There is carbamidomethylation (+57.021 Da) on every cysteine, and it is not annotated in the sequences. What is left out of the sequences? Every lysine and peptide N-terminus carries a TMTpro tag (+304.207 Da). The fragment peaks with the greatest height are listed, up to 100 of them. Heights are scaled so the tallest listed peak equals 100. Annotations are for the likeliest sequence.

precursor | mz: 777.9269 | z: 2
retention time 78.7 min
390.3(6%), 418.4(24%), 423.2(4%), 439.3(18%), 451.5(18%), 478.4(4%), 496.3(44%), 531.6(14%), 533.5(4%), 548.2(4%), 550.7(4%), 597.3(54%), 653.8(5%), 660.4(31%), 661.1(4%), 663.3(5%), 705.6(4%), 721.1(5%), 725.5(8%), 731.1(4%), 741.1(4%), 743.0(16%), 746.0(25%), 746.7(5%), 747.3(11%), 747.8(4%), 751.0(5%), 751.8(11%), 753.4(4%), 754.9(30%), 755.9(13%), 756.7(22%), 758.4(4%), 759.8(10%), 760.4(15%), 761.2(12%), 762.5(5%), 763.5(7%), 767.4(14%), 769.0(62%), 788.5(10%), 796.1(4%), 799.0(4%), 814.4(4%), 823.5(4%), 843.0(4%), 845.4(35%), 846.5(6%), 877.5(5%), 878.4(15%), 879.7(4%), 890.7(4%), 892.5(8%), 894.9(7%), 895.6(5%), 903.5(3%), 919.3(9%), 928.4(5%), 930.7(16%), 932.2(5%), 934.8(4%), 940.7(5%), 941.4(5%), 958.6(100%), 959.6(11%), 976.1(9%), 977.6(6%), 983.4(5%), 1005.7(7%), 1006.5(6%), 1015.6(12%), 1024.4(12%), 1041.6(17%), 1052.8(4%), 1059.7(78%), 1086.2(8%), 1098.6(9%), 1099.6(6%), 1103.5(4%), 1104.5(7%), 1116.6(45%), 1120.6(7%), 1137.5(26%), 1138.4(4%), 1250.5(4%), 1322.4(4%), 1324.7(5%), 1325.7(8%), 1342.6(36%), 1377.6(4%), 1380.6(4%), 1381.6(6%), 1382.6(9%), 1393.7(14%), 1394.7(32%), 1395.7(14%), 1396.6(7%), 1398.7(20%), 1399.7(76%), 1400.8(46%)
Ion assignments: y(5) (496.3), y(6) (597.3), y(8) (767.4), y(10) (1024.4), y(11) (1137.5), b(1) (418.4), b(2) (531.6), b(3) (660.4), b(4) (788.5), b(5) (845.4), b(6) (958.6), b(7) (1059.7), b(8) (1116.6), b(10) (1342.6), b(11) (1399.7), y(9)-H2O (877.5), y(9)-NH3 (878.4), y(11)-NH3 (1120.6), b(7)-H2O (1041.6), b(8)-H2O (1098.6), b(10)-H2O (1324.7), b(10)-NH3 (1325.7), b(11)-NH3 (1382.6), a(1) (390.3), a(4) (760.4), y(4) or y(9)-H2O 2+ (439.3), parent-H2O 2+ (769.0), b(5) 13C (846.5), b(6) 13C (959.6), y(11) 13C (1138.4), b(11) 13C (1400.8)
Proposed sequence: LLEQGITGPEGH, very strong
Elemental formula: C62[13C]7H112N16[15N]2O22 | Calculated monoisotopic mass: 1553.8374 Da | Mass error: +1.2 ppm | Bonds covered: 10 of 11 | Protein: Dihydropyrimidinase-related protein 4 (Dpysl4, O35098) | Protein positions: 212-223 | Species: Mus musculus | Cleavage: one end was not made by the enzyme

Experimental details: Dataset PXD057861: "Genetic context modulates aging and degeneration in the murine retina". This sample is of Mus musculus origin. The peptides result from digestion with trypsin. These are CID spectra acquired on Orbitrap Eclipse. Fragments were measured at unit resolution, so match them within 0.5 m/z.